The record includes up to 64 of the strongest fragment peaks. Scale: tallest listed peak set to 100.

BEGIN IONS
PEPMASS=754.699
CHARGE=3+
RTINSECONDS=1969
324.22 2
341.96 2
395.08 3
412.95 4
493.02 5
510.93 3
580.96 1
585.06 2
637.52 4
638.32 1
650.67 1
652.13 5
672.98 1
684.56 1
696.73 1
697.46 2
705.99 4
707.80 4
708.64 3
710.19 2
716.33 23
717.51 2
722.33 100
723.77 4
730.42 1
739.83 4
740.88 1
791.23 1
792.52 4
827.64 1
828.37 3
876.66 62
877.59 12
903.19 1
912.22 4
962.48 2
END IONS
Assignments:
637.52	y11++
792.52	y15++
876.66	y17++
912.22	y18++
493.02	b4-H2O
722.33	prec-H3PO4+++
First choice: (ac)-S(ph)ETAPAAPAAPAPVEKT(ph)PVKK [0.90] or (ac)-SET(ph)APAAPAAPAPVEKT(ph)PVKK [0.10]
Modified residues: acetylation on the N-terminus, phosphorylation on S1 and phosphorylation on T17
Monoisotopic mass: 2261.0746 Da
Explained intensity: 65%
Cleavages seen: 4 of 20
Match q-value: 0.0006
Protein: Histone H1.3 (H1-3, P43277)
Position in protein: 2-22
Observed mass: 2261.075 Da

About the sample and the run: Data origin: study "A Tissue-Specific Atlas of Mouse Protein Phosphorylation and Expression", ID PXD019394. Species: Mus musculus. The sample: run type: fraction series; material: testis; extract: phosphopeptides, SCX-IMAC enrichment; fraction: 5. Peptides were produced with trypsin as the protease. The fragmentation method was CID, and the measurements were made on LTQ Orbitrap. Fragment masses are of low resolution, good to about 0.5 m/z.